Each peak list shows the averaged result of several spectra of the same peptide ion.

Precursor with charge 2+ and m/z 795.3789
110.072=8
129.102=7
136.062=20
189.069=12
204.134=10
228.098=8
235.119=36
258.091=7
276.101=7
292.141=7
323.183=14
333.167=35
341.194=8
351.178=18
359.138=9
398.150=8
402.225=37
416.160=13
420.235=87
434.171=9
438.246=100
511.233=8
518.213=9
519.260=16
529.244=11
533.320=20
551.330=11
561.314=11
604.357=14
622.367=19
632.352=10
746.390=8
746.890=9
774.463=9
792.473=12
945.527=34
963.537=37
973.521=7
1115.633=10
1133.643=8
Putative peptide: MGST(ph)GIGNGIAIPHGK
Probability: 80%
Alternative assignments: MGS(ph)TGIGNGIAIPHGK (prob. 15%)
Protein match: Nitrogen regulatory protein (ptsN, P69829)
Explained peaks (first sequence):
110.072=8 [imm(H)]
129.102=7 [y1-H2O]
136.062=20 [?]
189.069=12 [b2]
204.134=10 [y2]
228.098=8 [?]
235.119=36 [?]
258.091=7 [b3-H2O]
276.101=7 [b3]
292.141=7 [internal PHG]
323.183=14 [y3-H2O]
333.167=35 [?]
341.194=8 [y3]
351.178=18 [?]
359.138=9 [b4-H3PO4]
398.150=8 [?]
402.225=37 [?]
416.160=13 [b5-H3PO4]
420.235=87 [y4-H2O]
434.171=9 [?]
438.246=100 [y4]
511.233=8 [?]
518.213=9 [?]
519.260=16 [?]
529.244=11 [b6-H3PO4]
533.320=20 [?]
551.330=11 [y5]
561.314=11 [?]
604.357=14 [?]
622.367=19 [y6]
632.352=10 [?]
746.390=8 [p-H3PO4++]
746.890=9 [p-H3PO4++ 13C]
774.463=9 [?]
792.473=12 [y8]
945.527=34 [?]
963.537=37 [y10]
973.521=7 [?]
1115.633=10 [?]
1133.643=8 [y12]

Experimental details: The sample derives from Escherichia coli. Fragmentation technique: HCD.